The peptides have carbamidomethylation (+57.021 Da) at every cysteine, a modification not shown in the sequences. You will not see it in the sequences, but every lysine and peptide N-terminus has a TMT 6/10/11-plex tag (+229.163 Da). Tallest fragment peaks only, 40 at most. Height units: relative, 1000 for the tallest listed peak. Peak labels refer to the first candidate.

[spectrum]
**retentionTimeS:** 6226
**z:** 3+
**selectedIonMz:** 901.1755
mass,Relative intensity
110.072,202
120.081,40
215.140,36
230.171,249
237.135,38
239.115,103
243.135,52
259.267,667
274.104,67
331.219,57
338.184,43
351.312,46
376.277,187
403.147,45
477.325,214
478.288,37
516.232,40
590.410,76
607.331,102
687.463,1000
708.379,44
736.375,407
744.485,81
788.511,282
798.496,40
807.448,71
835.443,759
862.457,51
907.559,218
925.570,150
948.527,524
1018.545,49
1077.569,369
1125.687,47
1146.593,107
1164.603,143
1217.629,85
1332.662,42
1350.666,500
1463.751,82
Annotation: 110.07 immonium H; 120.08 immonium F; 215.14 int(IT); 230.17 intact tag; 237.14 int(VH); 239.12 int(HT); 243.14 int(LE); 274.10 int(SAD); 331.22 b1; 338.18 int(TVH); 376.28 y1; 403.15 int(ESAD); 477.33 y2; 478.29 b2; 590.41 y3; 607.33 b3; 687.46 y4; 708.38 a4; 736.38 b4; 788.51 y5; 807.45 a5; 835.44 b5; 907.56 y6-H2O; 925.57 y6; 948.53 b6; 1077.57 b7; 1125.69 y8; 1146.59 b8-H2O; 1164.60 b8; 1217.63 b9-H2O; 1332.66 b10-H2O; 1350.67 b10; 1463.75 b11
Proposed peptide: TFEEVLESADIITVHTPLTK
Certainty: very strong, 99%
Other candidates: none in contention
Formula: C117[13C]8H203N25[15N]2O38
Precursor error: +2.0 ppm
Matched intensity: 87%
Backbone bonds with an ion: 17 of 19
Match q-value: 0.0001
Protein: D-3-phosphoglycerate dehydrogenase (serA, P35136)
Position in protein: 185-204
Neutral mass: 2700.505 Da

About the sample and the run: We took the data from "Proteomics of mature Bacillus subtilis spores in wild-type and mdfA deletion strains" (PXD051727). The biological source of the sample is Bacillus subtilis PY79. Sample details: strain: PY79; material: mature spores; extract: high pH reversed-phase peptide fraction; fraction: 5. Proteins were subjected to digestion with trypsin. Note that the instrument was Orbitrap Fusion.